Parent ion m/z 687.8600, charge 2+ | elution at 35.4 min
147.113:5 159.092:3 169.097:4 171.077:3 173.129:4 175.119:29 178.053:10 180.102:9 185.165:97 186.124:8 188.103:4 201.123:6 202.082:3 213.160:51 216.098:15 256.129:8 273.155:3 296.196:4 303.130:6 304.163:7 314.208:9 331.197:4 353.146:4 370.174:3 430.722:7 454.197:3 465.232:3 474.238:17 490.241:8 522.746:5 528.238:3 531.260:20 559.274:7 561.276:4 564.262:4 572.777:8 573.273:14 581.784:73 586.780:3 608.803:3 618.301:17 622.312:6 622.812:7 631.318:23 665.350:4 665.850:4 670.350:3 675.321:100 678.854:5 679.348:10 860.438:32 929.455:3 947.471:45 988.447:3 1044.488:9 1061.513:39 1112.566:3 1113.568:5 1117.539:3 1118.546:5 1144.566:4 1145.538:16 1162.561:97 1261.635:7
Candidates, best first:
#1 IVTNSK(cam)GGAWER (confidence 90%)
Modifications: carbamidomethylation on K6 | Formula: C59H95N19O19 | Calculated mass: 1373.7052 Da | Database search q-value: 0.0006
Peak labels:
* 159.09 = imm W
* 173.13 = internal VT-CO
* 175.12 = y(1)
* 185.17 = a(2)
* 188.10 = internal TN-CO
* 201.12 = internal VT
* 202.08 = internal NS
* 213.16 = b(2)
* 216.10 = internal TN
* 273.16 = internal SK(cam)
* 296.20 = b(3)-H2O
* 303.13 = internal TNS
* 304.16 = y(2)
* 314.21 = b(3)
* 430.72 = y(7) 2+
* 465.23 = y(8)-H2O 2+
* 474.24 = y(8) 2+
* 490.24 = y(3)
* 522.75 = y(9)-NH3 2+
* 531.26 = y(9) 2+
* 561.28 = y(4)
* 572.78 = y(10)-H2O 2+
* 573.27 = y(10)-NH3 2+
* 581.78 = y(10) 2+
* 618.30 = y(5)
* 622.31 = y(11)-H2O 2+
* 622.81 = y(11)-H2O 2+ isotope
* 631.32 = y(11) 2+
* 675.32 = y(6)
* 678.85 = parent-H2O 2+
* 679.35 = parent-NH3 2+
* 860.44 = y(7)
* 929.46 = y(8)-H2O
* 947.47 = y(8)
* 1044.49 = y(9)-NH3
* 1061.51 = y(9)
* 1145.54 = y(10)-NH3
* 1162.56 = y(10)
* 1261.64 = y(11)

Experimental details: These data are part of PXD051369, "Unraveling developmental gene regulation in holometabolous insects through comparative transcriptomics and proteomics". Sample origin: Bombyx mori. Recorded for this sample: material: whole animal; time: egg, freshly laid (white); stage: egg. Protease for the digest: trypsin. Fragmentation: HCD; instrument: Orbitrap Exploris 480.